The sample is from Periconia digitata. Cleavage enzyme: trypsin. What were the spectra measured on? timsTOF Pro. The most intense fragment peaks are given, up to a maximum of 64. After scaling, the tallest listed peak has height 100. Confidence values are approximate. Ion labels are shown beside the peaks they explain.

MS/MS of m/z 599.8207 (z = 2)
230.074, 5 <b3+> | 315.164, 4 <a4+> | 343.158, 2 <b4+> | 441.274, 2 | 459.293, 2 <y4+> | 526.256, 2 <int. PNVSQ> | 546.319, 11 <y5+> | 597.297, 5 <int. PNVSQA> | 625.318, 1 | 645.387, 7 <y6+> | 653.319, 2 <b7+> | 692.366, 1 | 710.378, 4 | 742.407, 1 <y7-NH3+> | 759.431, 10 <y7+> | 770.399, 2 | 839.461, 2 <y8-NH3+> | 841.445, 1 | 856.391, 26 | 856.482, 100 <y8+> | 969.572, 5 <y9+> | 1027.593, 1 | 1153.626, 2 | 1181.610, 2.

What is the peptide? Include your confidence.
1. DGGLPNVSQALK, probability 0.99

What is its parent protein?
Pru domain-containing protein (PDIGIT_LOCUS1942, A0A9W4U5U0), residues 340 to 351.

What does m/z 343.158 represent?
m/z 343.158 is identified as b4+, representing the first 4 residues (DGGL), charge 1+.